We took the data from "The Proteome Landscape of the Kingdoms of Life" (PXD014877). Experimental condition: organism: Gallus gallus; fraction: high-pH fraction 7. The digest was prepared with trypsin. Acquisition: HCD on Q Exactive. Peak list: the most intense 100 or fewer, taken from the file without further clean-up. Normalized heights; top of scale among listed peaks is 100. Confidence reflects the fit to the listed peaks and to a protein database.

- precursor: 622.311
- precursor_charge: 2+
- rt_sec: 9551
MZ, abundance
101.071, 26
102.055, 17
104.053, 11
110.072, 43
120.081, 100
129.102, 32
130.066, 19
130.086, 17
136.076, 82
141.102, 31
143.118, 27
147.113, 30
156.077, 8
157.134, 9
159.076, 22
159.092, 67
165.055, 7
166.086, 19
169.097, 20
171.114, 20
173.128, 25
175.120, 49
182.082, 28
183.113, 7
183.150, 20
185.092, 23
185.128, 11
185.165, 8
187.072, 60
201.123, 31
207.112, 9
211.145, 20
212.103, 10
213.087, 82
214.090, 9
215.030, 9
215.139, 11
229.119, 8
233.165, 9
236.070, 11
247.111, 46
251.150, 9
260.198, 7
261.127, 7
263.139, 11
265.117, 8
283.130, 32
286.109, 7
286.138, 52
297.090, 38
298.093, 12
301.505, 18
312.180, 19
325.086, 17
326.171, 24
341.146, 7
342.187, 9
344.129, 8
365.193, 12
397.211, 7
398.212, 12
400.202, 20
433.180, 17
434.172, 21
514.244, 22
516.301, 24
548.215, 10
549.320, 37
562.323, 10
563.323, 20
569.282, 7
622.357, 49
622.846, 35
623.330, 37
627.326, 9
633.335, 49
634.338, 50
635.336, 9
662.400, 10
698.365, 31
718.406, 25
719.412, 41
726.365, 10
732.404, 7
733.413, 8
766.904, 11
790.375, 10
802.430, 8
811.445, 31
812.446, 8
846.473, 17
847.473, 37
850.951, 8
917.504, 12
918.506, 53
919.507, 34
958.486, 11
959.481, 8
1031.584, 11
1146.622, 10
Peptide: DAVM(ox)LAINHLM (prob. 0.99)
Modified residues: oxidation on M4
Chemical formula: C53H90N14O16S2
Cleavages seen: 8 of 10
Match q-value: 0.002
Source protein: ATP-dependent DNA/RNA helicase DHX36 (DHX36, A0A1D5PHB6)
Residues: 644-654
Taxon: Gallus gallus
Observed mass: 1242.607 Da
Peaks accounted for:
  104.05 M immonium
  110.07 H immonium
  159.08 a2
  187.07 b2
  263.14 y2
  286.14 b3
  400.20 y3
  433.18 b4
  514.24 y4
  627.33 y5
  698.37 y6
  811.45 y7
  812.45 y7+i
  958.49 y8